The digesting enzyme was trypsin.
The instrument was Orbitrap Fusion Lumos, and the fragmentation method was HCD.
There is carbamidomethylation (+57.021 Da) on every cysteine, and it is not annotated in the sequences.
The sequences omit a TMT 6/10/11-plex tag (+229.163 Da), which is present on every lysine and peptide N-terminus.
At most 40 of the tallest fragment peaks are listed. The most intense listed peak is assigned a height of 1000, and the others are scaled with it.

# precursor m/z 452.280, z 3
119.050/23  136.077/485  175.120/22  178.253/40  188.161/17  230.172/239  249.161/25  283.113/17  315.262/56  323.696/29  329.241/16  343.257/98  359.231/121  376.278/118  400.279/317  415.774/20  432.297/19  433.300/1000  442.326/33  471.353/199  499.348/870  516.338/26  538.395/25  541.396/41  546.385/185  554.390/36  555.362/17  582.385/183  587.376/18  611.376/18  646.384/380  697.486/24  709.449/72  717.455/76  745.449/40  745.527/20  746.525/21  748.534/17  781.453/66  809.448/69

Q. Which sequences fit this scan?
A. IGVM[Oxidation]YLGK
Conf.: 99%

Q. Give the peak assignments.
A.
376.278	y1
433.300	y2
546.385	y3
709.449	y4
343.257	b1
400.279	b2
499.348	b3
646.384	b4
809.448	b5
582.385	b4-CH4SO
745.449	b5-CH4SO
315.262	a1
471.353	a3
781.453	a5
136.077	Imm-Y
230.172	cleaved tag

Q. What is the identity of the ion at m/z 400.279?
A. Ion: b2. m/z: 400.279. Corresponds to the first 2 residues (IG), charge 1+.